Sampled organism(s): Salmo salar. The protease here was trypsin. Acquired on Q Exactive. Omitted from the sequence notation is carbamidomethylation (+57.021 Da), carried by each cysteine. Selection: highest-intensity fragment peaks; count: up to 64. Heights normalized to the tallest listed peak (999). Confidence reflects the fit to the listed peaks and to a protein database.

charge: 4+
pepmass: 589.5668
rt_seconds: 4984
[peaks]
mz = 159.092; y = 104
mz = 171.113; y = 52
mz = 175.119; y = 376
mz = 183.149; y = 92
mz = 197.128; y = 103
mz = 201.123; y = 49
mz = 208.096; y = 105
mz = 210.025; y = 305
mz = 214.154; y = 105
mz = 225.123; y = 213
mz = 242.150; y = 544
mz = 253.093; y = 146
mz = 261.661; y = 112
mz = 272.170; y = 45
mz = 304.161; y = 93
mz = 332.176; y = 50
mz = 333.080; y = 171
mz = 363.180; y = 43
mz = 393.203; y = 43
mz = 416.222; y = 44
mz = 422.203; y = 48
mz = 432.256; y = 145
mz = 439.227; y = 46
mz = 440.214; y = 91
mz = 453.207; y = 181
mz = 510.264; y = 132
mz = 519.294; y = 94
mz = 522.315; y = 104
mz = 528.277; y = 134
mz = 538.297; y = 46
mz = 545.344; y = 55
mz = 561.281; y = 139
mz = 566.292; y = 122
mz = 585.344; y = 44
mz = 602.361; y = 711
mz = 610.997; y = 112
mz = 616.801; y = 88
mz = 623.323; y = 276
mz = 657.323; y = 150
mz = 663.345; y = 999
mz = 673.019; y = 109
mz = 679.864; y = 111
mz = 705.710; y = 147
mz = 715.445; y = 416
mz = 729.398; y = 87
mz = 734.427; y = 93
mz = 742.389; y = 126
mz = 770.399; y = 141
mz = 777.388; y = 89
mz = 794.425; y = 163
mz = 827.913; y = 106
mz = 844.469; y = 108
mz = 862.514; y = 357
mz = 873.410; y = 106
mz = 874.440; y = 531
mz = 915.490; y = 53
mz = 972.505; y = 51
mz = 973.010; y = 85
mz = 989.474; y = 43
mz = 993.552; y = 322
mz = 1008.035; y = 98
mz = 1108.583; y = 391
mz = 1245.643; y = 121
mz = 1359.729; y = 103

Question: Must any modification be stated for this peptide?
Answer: No, nothing to report.

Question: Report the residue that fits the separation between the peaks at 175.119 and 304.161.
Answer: The spacing of 129.042 matches glutamate (E), whose residue mass is 129.043.

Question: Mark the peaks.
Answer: 602.361 (y5) | 242.150 (b2) | 715.445 (y6) | 1108.583 (y9) | 175.119 (y1) | 862.514 (y7) | 993.552 (y8) | 623.323 (y10^2) | 225.123 (b2-17) | 253.093 (HD internal) | 432.256 (y3) | 1245.643 (y10) | 679.864 (y11^2) | 214.154 (a2) | 304.161 (y2) | 729.398 (y12^2) | 973.010 (y16^2 iso1) | 545.344 (y4) | 171.113 (VA internal) | 972.505 (y16^2)

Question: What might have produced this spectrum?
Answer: LQVADNKEVLHDMFLGLKER
Match confidence: 99%
Other possibilities: nothing close